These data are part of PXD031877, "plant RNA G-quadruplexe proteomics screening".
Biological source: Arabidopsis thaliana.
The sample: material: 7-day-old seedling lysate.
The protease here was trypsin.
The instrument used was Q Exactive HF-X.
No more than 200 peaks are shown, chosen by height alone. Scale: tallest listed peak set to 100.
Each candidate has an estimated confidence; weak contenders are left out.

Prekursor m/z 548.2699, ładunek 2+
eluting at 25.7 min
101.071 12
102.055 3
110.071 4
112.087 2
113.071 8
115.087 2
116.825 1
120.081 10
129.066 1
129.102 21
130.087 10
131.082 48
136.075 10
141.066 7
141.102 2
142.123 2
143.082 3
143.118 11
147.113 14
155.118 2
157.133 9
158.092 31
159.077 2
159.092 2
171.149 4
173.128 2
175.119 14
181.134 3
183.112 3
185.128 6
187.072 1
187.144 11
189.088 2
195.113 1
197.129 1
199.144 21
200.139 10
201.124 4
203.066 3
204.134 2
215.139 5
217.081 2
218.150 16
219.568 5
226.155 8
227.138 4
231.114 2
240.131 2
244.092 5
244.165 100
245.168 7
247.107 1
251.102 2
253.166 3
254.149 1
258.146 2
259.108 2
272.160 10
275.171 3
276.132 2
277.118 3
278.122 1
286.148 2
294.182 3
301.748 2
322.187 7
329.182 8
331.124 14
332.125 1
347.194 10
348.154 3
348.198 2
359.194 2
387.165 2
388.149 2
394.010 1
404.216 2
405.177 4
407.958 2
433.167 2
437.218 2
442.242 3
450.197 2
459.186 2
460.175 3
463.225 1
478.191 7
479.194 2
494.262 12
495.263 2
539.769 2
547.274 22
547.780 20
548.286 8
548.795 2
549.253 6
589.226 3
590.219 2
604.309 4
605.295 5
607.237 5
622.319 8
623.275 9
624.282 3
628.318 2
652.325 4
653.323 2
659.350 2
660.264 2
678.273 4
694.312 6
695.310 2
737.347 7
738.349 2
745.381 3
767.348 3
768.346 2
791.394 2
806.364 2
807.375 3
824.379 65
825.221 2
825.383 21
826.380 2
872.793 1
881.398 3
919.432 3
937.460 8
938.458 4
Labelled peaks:
y1 +K	147.113
y2 +A	218.150
y3 +E	347.194
y4 +F	494.262
y5 +Q	622.319
y6 +D	737.347
y7 +S	824.379
y8 +L	937.460
b1 +(cam)-T	159.077
b2 +L	272.160
b3 +S	359.194
y1-H2O	129.102
y1-NH3	130.087
y2-H2O	200.139
y2-NH3	201.124
y3-H2O	329.182
y5-H2O	604.309
y5-NH3	605.295
y7-H2O	806.364
b2-H2O	254.149
a1	131.082
a2	244.165
internal SD	203.066
internal DQ	244.092
internal FE-H2O	259.108
internal FE	277.118
internal SDQ	331.124
internal FEA	348.154
internal QFE-H2O	387.165
internal QFE	405.177
internal SDQF	478.191
imm Q	101.071
imm E	102.055
imm F	120.081
a2 M+1	245.168
internal FE M+1	278.122
internal SDQ M+1	332.125
y3 M+1	348.198
internal SDQF M+1	479.194
y4 M+1	495.263
y6 M+1	738.349
y7 M+1	825.383
y7 M+2	826.380
y8 M+1	938.458
Interpretation: (cam)-TLSDQFEAK
Chance of being right: 85%
Modified residues: carbamidomethylation on the N-terminus
Formula: C47H74N12O18
Theoretical neutral mass: 1094.5244 Da
Precursor error: +0.8 ppm
Backbone bonds with an ion: 8 of 8
Order not fixed by the main ion series: none